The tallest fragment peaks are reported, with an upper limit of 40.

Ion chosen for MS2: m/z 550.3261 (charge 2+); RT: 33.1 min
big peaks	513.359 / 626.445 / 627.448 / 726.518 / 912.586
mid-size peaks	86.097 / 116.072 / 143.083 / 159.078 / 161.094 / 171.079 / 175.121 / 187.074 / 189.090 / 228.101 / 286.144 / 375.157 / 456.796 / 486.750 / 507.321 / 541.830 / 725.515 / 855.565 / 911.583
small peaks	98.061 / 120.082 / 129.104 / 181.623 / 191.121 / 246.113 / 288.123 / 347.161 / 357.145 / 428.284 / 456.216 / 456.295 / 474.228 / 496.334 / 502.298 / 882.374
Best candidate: STGEVLPIKR
Match probability: 0.99
Next best: none close
Mods: none; Elemental formula: C48H86N14O15; Monoisotopic mass: 1098.6397 Da; Bond coverage: 6 of 9; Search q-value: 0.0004; Taxon: Arabidopsis thaliana; Termini: one end was not made by the enzyme; Stretches of unproven order: S1-T2, P7-K9
Peak identities: {"513.359": "y4", "626.445": "y5", "161.094": "a2", "189.090": "b2", "725.515": "y6", "175.121": "y1", "228.101": "b3-H2O", "375.157": "b4", "911.583": "y8", "286.144": "GEV internal", "187.074": "GE internal", "171.079": "b2-H2O", "86.097": "immonium L/I", "159.078": "TG internal", "357.145": "b4-H2O", "456.216": "b5-H2O", "288.123": "TGE internal", "456.295": "y8++", "347.161": "a4", "474.228": "b5", "246.113": "b3", "496.334": "y4-NH3"}

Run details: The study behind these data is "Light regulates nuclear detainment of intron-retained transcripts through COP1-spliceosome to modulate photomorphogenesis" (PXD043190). Sample origin: Arabidopsis thaliana. Sample conditions: genotype: DCS2 overexpression (YFP tag); treatment: immunoprecipitation bait DCS2 (YFP tag). The peptides come from proteins digested with trypsin. Measured on Orbitrap Fusion (HCD).